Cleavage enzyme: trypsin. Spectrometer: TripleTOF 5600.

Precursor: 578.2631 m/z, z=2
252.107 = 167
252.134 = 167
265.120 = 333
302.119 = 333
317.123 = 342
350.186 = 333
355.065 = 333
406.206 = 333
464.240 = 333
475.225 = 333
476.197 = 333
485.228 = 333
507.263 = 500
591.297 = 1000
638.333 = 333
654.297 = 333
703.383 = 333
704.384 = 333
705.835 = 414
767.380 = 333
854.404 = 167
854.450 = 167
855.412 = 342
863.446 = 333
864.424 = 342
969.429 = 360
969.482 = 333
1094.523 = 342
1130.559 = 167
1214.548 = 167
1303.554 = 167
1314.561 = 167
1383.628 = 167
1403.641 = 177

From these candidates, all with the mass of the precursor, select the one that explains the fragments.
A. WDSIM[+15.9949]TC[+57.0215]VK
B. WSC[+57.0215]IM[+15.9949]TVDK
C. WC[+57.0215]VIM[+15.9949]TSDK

A, i.e. WDSIM[+15.9949]TC[+57.0215]VK. Matched b and y ion counts: 8 for A, 2 for B and 2 for C.

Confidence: high
Interpreted peaks:
| m/z | ion |
|---|---|
| 302.119 | b2 |
| 406.206 | y3 |
| 485.228 | y8(2+) |
| 507.263 | y4 |
| 654.297 | y5 |
| 703.383 | y6-CH4SO |
| 767.380 | y6 |
| 854.404 | y7 |
| 969.429 | y8 |